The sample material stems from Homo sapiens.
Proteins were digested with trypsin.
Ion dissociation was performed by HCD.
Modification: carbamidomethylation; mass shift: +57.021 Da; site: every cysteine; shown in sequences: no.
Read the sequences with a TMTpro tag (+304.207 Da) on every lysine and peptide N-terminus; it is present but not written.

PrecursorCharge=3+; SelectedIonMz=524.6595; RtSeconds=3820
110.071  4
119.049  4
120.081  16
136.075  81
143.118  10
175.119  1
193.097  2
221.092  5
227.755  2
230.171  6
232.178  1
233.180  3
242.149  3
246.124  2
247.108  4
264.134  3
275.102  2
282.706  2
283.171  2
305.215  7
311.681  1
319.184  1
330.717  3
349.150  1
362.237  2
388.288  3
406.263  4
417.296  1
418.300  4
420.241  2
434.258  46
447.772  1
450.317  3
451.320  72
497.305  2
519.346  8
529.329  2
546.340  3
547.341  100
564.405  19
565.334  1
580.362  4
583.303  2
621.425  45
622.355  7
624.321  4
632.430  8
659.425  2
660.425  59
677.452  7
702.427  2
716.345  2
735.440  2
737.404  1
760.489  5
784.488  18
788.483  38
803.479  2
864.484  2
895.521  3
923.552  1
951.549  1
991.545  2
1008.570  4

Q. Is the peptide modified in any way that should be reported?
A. None.

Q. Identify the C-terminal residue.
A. Lysine, K.

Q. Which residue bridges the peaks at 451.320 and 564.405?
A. A difference of 113.085 is observed; it matches leucine or isoleucine (L/I), residue mass 113.084.

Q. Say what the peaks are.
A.
451.32,y1 +K
564.41,y2 +L
282.71,y2(2+)
621.43,y3 +G
784.49,y4 +Y
434.26,b1 +E
547.34,b2 +L
660.43,b3 +L
788.48,b4 +Q
951.55,b5 +Y
1008.57,b6 +G
895.52,y5-NH3
529.33,b2-H2O
991.55,b6-NH3
406.26,a1
519.35,a2
632.43,a3
760.49,a4
923.55,a5
193.10,internal-YG-CO
221.09,internal-YG
242.15,internal-LQ
349.15,internal-QYG
136.08,imm. Y
305.22,whole tag

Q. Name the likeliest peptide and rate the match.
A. ELLQYGLK
Probability correct: 99%